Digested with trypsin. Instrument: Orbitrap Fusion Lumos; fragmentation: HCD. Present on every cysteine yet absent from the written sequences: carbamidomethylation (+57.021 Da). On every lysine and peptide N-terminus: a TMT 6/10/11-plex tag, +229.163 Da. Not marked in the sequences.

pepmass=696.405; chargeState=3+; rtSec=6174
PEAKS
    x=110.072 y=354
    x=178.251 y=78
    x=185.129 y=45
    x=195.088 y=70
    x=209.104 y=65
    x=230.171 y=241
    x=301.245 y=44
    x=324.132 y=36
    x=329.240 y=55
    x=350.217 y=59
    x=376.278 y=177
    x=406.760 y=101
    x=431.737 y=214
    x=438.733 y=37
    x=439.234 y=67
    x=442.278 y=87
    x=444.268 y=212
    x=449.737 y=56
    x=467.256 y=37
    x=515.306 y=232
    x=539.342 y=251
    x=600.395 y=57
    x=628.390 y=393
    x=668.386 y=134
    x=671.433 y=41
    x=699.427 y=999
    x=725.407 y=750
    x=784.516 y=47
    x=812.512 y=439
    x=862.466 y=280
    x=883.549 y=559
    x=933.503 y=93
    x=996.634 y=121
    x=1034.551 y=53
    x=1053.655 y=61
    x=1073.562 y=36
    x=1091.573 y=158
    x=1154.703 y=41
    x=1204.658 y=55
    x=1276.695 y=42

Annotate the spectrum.
* 376.278 = y1 +K
* 539.342 = y2 +Y
* 668.386 = y3 +Q[+0.9840]
* 725.407 = y4 +G
* 862.466 = y5 +H
* 431.737 = y5++
* 933.503 = y6 +A
* 467.256 = y6++
* 1034.551 = y7 +T
* 1091.573 = y8 +G
* 1204.658 = y9 +I
* 329.240 = b1 +V
* 444.268 = b2 +D
* 515.306 = b3 +A
* 628.390 = b4 +L
* 699.427 = b5 +A
* 812.512 = b6 +I
* 883.549 = b7 +A
* 996.634 = b8 +I
* 1053.655 = b9 +G
* 1154.703 = b10 +T
* 1073.562 = y8-H2O
* 301.245 = a1
* 600.395 = a4
* 671.433 = a5
* 784.516 = a6
* 185.129 = internal AL
* 195.088 = internal HG
* 209.104 = internal AH
* 324.132 = internal HGQ[+0.9840]
* 110.072 = H immonium
* 230.171 = intact tag

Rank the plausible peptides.
VDALAIAIGTAHGQ[+0.9840]YK 0.99

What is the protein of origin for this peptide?
Fructose-1,6-bisphosphate aldolase, class II (Dhaf_4839, B8FZ82), residues 169 to 184.

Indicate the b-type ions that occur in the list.
b1, b2, b3, b4, b5, b6, b7, b8, b9 and b10.

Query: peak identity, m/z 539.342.
The ion y2 gives the peak at m/z 539.342; it corresponds to the last 2 residues (YK), charge 1+.

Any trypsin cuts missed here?
None were missed.